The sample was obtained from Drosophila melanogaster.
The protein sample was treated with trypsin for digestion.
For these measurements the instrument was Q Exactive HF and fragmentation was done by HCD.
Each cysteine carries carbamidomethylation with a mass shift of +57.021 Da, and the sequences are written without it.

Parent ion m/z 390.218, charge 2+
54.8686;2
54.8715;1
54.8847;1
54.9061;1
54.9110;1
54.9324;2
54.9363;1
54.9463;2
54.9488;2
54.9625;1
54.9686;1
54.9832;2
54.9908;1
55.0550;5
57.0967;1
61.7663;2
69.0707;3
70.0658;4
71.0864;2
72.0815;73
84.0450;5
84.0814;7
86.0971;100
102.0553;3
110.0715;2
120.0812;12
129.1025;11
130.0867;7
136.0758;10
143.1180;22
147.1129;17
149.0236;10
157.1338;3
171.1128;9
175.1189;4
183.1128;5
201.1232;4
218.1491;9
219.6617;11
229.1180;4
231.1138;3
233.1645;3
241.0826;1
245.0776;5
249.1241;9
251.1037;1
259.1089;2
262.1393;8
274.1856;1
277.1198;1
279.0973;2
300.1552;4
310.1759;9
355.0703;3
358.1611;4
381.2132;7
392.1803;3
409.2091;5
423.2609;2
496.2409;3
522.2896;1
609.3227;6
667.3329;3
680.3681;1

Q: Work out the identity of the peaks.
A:
147.1129 y1+ +K
218.1491 y2+ +A
381.2132 y3+ +Y
496.2409 y4+ +D
609.3227 y5+ +L
680.3681 y6+ +A
171.1128 b2+ +VA
129.1025 y1-H2O+
130.0867 y1-NH3+
201.1232 y2-NH3+
143.1180 a2+
229.1180 internal LD
251.1037 internal DY-CO
279.0973 internal DY
300.1552 internal ALD
392.1803 internal LDY
72.0815 imm(V)
84.0814 imm(K-NH3)
86.0971 imm(L/I)
136.0758 imm(Y)

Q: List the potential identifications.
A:
1. VALDYAK, 99%